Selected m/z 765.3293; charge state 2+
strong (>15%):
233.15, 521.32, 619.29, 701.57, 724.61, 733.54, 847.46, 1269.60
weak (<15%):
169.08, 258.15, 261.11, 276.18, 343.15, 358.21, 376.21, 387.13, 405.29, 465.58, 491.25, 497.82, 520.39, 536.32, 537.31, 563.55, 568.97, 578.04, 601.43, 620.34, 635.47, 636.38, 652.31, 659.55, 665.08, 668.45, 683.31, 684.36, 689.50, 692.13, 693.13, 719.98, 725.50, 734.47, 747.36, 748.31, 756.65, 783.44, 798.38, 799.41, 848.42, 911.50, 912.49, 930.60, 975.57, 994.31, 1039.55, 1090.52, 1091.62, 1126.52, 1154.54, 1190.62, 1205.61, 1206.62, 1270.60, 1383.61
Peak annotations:
y_2 276.18
y_3 405.29
y_4 536.32
y_5 683.31
y_6 798.38
y_7 911.50
y_8 1039.55
y_8^2 520.39
y_9 1154.54
y_9^2 578.04
y_10 1269.60
y_10^2 635.47
b_2 261.11
b_3 376.21
b_4 491.25
b_5 619.29
b_7 847.46
b_8^2 497.82
b_11 1383.61
y_2-H2O 258.15
b_3-H2O 358.21
b_5-H2O 601.43
a_2 233.15
precursor-H2O^2 756.65
b_5 iso1 620.34
y_5 iso1 684.36
y_6 iso1 799.41
b_7 iso1 848.42
y_7 iso1 912.49
y_10 iso1 1270.60
Likeliest peptide: M[+15.9949]LDDKLDM[+15.9949]MEEK 95%
Elemental formula: C61H104N14O25S3
Mass error: -1.2 ppm
Bond coverage: 10 of 11
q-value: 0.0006
Residues the ladder does not order: M1-L2

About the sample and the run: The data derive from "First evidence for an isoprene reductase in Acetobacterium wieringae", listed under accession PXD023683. Pooled cell aggregates bead-beaten, 30 kDa filter washed, FASP with DTT/iodoacetamide and trypsin; nanoLC C18 30 min gradient, Orbitrap Fusion Lumos positive ESI data-dependent acquisition, label-free. Recorded for this sample: organism: enrichment culture (Acetobacterium wieringae and Comamonas sp.); material: cells; medium: H2/bicarbonate minimal medium; treatment: isoprene; time: 10 days. Digestion: trypsin. The fragmentation method was HCD, and the measurements were made on Orbitrap Fusion Lumos. The fragment scans are low resolution (about ±0.5 m/z).